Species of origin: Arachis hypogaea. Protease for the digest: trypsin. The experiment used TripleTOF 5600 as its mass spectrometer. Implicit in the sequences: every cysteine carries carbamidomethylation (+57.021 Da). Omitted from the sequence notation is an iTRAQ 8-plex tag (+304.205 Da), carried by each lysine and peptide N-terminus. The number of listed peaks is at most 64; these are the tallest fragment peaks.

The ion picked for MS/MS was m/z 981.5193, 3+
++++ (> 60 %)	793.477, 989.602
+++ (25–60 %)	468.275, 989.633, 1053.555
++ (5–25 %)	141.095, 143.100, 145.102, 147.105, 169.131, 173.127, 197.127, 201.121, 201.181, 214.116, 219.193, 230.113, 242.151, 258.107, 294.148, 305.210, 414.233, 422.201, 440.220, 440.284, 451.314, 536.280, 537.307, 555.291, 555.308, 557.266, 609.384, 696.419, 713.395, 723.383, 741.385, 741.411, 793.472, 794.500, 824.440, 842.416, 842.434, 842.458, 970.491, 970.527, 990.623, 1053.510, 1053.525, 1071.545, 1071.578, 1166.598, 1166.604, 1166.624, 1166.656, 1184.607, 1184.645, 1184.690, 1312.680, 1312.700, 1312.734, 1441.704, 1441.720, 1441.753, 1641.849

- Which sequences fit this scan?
  1. YSWTQTLQEVTVNVPVPSGTK [near certain]

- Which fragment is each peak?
  451.314 y1, 609.384 y3, 696.419 y4, 793.472 y5, 989.602 y7, 468.275 b1, 555.308 b2, 741.385 b3, 842.434 b4, 970.491 b5, 1071.545 b6, 1184.607 b7, 1312.680 b8, 1441.720 b9, 1641.849 b11, 1184.690 y9-H2O, 723.383 b3-H2O, 1053.525 b6-H2O, 1166.624 b7-H2O, 440.284 a1, 713.395 a3, 173.127 int. VT-CO, 197.127 int. VP, 201.121 int. VT, 214.116 int. VN, 230.113 int. TQ, 242.151 int. LQ, 258.107 int. QE, 414.233 int. VTVN, 305.210 intact tag